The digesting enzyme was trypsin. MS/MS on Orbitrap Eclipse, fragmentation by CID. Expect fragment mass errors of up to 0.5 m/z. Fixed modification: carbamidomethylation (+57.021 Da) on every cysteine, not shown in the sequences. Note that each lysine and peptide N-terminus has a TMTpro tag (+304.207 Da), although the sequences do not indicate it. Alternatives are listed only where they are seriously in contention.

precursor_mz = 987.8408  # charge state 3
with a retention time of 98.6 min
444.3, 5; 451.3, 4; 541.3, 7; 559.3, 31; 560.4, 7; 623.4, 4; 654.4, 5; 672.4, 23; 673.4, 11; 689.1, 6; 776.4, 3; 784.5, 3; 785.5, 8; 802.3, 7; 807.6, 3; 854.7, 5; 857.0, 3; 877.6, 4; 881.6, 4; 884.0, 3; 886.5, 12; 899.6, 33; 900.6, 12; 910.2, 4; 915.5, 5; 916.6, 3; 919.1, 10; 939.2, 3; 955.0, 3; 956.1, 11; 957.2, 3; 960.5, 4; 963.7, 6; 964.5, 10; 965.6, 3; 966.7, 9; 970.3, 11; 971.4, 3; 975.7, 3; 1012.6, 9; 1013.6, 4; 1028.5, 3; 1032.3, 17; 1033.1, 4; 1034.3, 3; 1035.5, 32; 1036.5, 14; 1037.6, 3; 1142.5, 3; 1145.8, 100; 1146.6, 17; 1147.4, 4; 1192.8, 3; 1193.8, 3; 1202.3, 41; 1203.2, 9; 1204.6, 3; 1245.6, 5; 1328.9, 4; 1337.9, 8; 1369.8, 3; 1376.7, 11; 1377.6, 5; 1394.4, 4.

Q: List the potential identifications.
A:
- EEGSEQAPLMSEDELINIIDGVLR, 0.99

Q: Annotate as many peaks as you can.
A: 444.3 is y4; 559.3 is y5; 672.4 is y6; 785.5 is y7; 899.6 is y8; 1012.6 is y9; 1369.8 is y12; 915.5 is y16^2+; 964.5 is b6; 1035.5 is b7; 1245.6 is b9; 1376.7 is b10; 919.1 is b14^2+; 1032.3 is b16^2+; 1145.8 is b18^2+; 1202.3 is b19^2+; 1337.9 is b22^2+; 1394.4 is b23^2+; 541.3 is y5-H2O; 654.4 is y6-H2O; 881.6 is y8-H2O; 966.7 is b15-H2O^2+; 560.4 is y5 M+1; 673.4 is y6 M+1; 900.6 is y8 M+1; 965.6 is b6 M+1; 1013.6 is y9 M+1; 1036.5 is b7 M+1; 1377.6 is b10 M+1

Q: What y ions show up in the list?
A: y4, y5, y6, y7, y8, y9, y12 and y16.

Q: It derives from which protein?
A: Multiple coagulation factor deficiency protein 2 (MCFD2, Q8NI22), residues 103 to 126.

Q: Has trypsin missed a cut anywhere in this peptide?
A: Zero missed sites.